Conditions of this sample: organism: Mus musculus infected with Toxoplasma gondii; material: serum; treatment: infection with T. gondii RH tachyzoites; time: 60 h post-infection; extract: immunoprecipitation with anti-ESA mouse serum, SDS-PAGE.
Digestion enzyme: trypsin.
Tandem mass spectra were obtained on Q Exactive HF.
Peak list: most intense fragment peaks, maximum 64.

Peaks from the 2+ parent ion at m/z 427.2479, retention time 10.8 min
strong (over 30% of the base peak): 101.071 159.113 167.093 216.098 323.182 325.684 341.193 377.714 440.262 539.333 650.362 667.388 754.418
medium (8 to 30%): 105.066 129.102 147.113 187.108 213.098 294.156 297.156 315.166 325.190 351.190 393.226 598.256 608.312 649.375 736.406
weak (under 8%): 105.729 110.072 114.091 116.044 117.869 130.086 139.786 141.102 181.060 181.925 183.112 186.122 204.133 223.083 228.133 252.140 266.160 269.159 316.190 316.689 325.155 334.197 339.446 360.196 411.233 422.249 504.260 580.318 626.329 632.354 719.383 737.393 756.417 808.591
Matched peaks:
101.071 Imm-Q
110.072 Imm-H
129.102 y1-18
130.086 y1-17
147.113 y1
159.113 a2
187.108 b2
216.098 SQ internal
228.133 QV internal
266.160 VH(+57.02)-28 internal
294.156 VH(+57.02) internal
297.156 b3-18
315.166 b3
323.182 y2-18
325.684 y5-17^2
334.197 y5^2
341.193 y2
377.714 y6^2
393.226 VVH(+57.02) internal
422.249 y3-18
440.262 y3
539.333 y4
650.362 y5-17
667.388 y5
736.406 y6-18
737.393 y6-17
754.418 y6
Assignment: VSQVVH(+57.02)K [0.75]